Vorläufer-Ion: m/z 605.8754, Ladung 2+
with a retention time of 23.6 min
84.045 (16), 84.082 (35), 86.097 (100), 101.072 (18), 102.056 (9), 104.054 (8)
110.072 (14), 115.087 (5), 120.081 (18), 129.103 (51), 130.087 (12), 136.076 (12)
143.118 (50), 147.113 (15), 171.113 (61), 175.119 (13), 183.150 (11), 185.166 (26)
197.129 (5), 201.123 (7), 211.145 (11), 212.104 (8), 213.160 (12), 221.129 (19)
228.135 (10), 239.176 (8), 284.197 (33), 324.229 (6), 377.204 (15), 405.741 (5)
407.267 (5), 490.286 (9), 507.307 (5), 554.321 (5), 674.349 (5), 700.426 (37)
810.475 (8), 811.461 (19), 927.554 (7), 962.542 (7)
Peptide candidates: {"AVLVQPLLTEK": 0.99}
Elemental formula: C56H99N13O16
Monoisotopic mass: 1209.7333 Da
Error: +2.5 ppm
Backbone bonds with an ion: 6 of 10
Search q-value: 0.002
Protein match: Large ribosomal subunit protein uL23 (rplW, A0A0K2G9I7)
Location: 7-17
Organism: Nitrospira moscoviensis
Precursor neutral mass: 1209.736 Da
Peptide ends: one end was not made by the enzyme
Peak assignments: 84.045 immonium E-H2O, 84.082 immonium K-NH3, 86.097 immonium L/I, 101.072 immonium Q, 102.056 immonium E, 129.103 y1-H2O, 130.087 y1-NH3, 143.118 a2, 147.113 y1, 171.113 b2, 183.150 internal PL-CO, 185.166 internal VL-CO, 211.145 internal PL, 213.160 internal VL, 228.135 internal VQ, 284.197 b3, 324.229 internal PLL, 377.204 y3, 405.741 y7-H2O^2, 490.286 y4, 554.321 internal PLLTE, 700.426 y6, 810.475 y7-H2O, 811.461 y7-NH3, 927.554 y8

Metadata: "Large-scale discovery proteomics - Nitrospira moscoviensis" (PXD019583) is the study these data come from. The sample derives from Nitrospira moscoviensis. Sample details: strain: M-1; genome: NZ_CP011801.1; material: cells; medium: NOB mineral salts medium with nitrite; setting: membrane bioreactor, steady state; extract: membrane protein fraction (DDM solubilised). Digestion protease: trypsin. What were the spectra measured on? Q Exactive.